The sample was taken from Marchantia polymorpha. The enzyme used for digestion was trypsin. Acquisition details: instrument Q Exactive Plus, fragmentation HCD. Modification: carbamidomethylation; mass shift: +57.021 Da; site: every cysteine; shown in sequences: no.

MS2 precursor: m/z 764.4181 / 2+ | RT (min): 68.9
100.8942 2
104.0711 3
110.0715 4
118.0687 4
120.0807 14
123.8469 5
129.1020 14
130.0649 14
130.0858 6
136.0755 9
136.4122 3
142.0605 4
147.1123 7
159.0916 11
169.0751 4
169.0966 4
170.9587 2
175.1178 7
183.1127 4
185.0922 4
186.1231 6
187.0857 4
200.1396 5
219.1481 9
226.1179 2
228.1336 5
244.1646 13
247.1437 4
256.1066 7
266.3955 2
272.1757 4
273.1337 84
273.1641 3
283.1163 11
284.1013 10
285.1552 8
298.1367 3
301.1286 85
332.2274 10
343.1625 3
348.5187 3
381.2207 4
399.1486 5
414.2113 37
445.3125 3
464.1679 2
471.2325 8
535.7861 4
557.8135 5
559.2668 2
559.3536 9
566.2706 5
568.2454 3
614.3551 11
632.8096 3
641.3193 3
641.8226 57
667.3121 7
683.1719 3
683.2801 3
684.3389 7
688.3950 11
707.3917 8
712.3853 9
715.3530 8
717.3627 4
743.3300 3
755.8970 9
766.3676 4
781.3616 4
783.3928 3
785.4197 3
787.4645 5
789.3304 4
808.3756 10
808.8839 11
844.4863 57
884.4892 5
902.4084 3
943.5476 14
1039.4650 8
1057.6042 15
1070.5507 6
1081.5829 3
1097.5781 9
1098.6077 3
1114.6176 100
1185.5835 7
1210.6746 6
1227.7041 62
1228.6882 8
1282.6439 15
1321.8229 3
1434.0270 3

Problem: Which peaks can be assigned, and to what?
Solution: y11 (1114.6176); b2 (301.1286); a2 (273.1337); y12 (1227.7041); y8 (844.4863); b3 (414.2113); y10 (1057.6042); y1-H2O (129.1020); y9 (943.5476); y12 2+ (614.3551); b2-H2O (283.1163); immonium W (159.0916); y6 (688.3950); b2-NH3 (284.1013); y3 (332.2274); y5 (559.3536); y11-NH3 (1097.5781); p-NH3 2+ (755.8970); y13 2+ (707.3917); internal IGN (285.1552); b4 (471.2325); y1 (147.1123); b6-NH3 (667.3121); b6 (684.3389); internal GK (186.1231); y12-NH3 (1210.6746); y1-NH3 (130.0858); y11 2+ (557.8135); internal NI (228.1336); internal NI-CO (200.1396); y7 (787.4645); y4 (445.3125); b5-NH3 (568.2454); internal VEN (343.1625)

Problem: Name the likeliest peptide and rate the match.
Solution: NWIGNVGVENIGKK
Est. probability: 0.99

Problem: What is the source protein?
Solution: Ribulose bisphosphate carboxylase/oxygenase activase, chloroplastic (AXG93_3242s1460, A0A176WIP6), residues 360 to 373; number of other genes with the same peptide: 1.

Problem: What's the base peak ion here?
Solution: m/z 1114.6176 is identified as y11, representing the last 11 residues (GNVGVENIGKK), charge 1+.

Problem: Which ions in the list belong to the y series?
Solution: y1, y3, y4, y5, y6, y7, y8, y9, y10, y11, y12 and y13.